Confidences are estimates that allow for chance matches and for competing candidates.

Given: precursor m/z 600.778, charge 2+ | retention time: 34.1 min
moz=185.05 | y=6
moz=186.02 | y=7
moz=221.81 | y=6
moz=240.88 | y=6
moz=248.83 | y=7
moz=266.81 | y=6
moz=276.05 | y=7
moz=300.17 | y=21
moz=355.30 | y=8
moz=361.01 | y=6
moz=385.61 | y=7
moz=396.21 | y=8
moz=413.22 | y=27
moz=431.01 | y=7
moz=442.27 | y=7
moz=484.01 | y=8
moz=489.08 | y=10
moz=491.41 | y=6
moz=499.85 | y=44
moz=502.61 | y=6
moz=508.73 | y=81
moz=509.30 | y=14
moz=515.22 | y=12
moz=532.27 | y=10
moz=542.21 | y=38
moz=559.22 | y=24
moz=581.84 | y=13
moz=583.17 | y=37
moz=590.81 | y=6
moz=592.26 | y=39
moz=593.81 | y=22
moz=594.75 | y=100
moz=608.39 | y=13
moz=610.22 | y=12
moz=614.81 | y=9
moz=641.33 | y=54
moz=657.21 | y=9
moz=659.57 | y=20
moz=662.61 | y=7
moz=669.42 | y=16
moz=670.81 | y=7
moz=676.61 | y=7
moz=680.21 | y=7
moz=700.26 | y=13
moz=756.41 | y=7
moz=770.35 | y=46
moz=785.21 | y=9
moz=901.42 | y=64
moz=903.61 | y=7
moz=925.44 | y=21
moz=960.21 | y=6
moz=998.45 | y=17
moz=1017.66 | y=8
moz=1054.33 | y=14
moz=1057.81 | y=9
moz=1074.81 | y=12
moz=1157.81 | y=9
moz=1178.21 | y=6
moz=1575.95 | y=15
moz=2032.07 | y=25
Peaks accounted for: y8++ 508.73; y7 901.42; y5 641.33; y6 770.35; y8-H2O++ 499.85; precursor-H2O++ 592.26; y4 542.21; y3 or b4-H2O 413.22; b3 300.17; b8 925.44; y8-H2O 998.45; b9 1054.33; a5 532.27; y3-NH3 396.21; y7-H2O++ 442.27; y2 276.05; y6++ 385.61; b2 185.05
Leading candidate: LADMEVEHEK
ID confidence: near certain
Modifications: none
Chemical formula: C50H81N13O19S
Calculated monoisotopic mass: 1199.5492 Da
Cleavages seen: 7 of 9
Source protein: Rubrerythrin (dnm_079730, A0A975BVC0)
Protein positions: 45-54
Measured neutral mass: 1199.541 Da

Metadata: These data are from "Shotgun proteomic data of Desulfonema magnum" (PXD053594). The analysed material came from Desulfonema magnum str. Montpellier. Sample conditions: material: cells; medium: benzoate; extract: whole-cell lysate, in-solution tryptic digest (shotgun). Digestion was done with trypsin. For these measurements the instrument was Bruker Daltonics amaZon series. Fragments were measured at unit resolution, so match them within 0.5 m/z.